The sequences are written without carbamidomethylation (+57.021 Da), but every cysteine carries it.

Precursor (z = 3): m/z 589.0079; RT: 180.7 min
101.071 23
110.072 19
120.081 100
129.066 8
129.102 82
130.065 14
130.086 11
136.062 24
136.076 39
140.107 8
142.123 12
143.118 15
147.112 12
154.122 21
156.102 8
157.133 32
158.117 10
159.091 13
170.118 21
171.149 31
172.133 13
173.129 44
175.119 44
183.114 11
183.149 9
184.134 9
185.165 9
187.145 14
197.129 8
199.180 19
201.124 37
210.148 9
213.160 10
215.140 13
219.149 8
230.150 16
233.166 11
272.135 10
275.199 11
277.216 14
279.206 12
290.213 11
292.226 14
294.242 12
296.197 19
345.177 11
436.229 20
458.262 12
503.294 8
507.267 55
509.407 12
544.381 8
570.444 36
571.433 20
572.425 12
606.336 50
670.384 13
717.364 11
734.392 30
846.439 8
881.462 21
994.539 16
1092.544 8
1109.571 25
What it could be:
1) LSIITKDLFQVAFNR | 0.99
PTMs: none
Elemental formula: C82H133N21O22
Error: +4.8 ppm
Intensity explained: 43%
Backbone bonds with an ion: 9 of 14
Species: Homo sapiens
Observed mass: 1764.002 Da
Identified fragments:
ion	m/z
y_1	175.119
y_3	436.229
y_4	507.267
y_5	606.336
y_6	734.392
y_7	881.462
y_8	994.539
y_9	1109.571
b_2	201.124
y_2-NH3	272.135
y_6-NH3	717.364
y_9-NH3	1092.544
b_2-H2O	183.114
b_3-H2O	296.197
a_2	173.129
TKD internal	345.177
ITKD internal	458.262
imm(Q)	101.071
imm(F)	120.081

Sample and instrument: Source organism: Homo sapiens. Sample conditions: material: peripheral blood mononuclear cells; treatment: inflammatory stimulation; extract: nuclear proteins; method: Q Exactive LC-MS/MS. Proteolysis: trypsin. The peptide ions were fragmented by HCD.